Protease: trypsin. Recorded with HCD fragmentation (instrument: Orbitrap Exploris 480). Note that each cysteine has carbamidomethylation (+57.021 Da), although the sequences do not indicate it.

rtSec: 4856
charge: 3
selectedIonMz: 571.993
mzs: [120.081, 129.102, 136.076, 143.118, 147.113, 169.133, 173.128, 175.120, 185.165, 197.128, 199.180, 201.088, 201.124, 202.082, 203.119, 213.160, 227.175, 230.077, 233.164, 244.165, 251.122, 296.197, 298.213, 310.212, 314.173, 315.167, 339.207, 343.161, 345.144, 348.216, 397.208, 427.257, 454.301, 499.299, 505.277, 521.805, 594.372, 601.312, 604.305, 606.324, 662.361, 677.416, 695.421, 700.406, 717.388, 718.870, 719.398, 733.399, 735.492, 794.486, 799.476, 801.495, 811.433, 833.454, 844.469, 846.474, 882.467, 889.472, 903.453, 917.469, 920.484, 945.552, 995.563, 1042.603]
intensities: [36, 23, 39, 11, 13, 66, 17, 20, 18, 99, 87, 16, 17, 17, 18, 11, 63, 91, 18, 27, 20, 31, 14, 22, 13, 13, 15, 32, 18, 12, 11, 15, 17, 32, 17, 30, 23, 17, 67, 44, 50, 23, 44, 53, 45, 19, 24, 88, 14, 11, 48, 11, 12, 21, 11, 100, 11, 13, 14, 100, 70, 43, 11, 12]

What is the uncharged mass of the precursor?
The value is 1712.957 Da, the product of (m/z − 1.00728) and 3.

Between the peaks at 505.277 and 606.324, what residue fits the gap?
The spacing comes out at 101.047. That corresponds to threonine (T), residue mass 101.048.

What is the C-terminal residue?
Lysine (K)

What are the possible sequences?
IRVPQTVSNLTFGGPK
Assignment confidence: near certain, 99%

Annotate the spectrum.
y1+	147.113
y2+	244.165
y5+	505.277
y6+	606.324
y8+	833.454
y9+	920.484
b5+	594.372
b6+	695.421
b6++	348.216
b7+	794.486
b9+	995.563
y1-H2O+	129.102
y9-NH3+	903.453
b6-H2O+	677.416
b6-H2O++	339.207
internal SNL	315.167
imm. F	120.081
Further peaks fit a co-eluting peptide: VPVIAYGPGIR (2+, m/z 571.34): y1+ 175.120, b2+ 197.128, b3+ 296.197, y5+ 499.299, y6+ 662.361, b7+ 700.406, y7+ 733.399, y9+ 945.552, y10+ 1042.603